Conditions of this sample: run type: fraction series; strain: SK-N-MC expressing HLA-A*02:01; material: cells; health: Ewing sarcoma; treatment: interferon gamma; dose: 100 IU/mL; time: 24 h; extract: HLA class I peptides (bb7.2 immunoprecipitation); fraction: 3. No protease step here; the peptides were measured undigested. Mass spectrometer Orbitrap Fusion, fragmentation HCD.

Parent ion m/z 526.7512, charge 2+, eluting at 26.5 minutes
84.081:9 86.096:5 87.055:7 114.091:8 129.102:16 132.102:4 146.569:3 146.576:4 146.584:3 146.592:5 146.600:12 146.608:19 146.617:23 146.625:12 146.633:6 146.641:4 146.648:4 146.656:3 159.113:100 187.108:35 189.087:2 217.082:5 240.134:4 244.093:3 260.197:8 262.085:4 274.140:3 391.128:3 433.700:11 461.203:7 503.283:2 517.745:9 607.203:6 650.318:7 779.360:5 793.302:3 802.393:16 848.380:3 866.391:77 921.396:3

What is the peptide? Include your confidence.
SVSEM(ox)NEKL
Assignment confidence: 99%
Close rivals: nothing close

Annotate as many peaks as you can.
imm(K-NH3) (84.081); imm(L/I) (86.096); imm(N) (87.055); y1-H2O (114.091); y1 (132.102); a2 (159.113); b2 (187.108); int. SE-CO (189.087); int. SE (217.082); int. NE (244.093); y2 (260.197); int. M(ox)N (262.085); b3 (274.140); int. EM(ox)N (391.128); y7++ (433.700); b8++ (461.203); y4 (503.283); parent-H2O++ (517.745); y5 (650.318); y6 (779.360); b7 (793.302); y7-CH4SO (802.393); y7-H2O (848.380); y7 (866.391); b8 (921.396)

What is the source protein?
DNA damage-induced apoptosis suppressor protein (DDIAS, Q8IXT1), residues 584 to 592.

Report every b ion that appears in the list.
b2, b3, b7 and b8.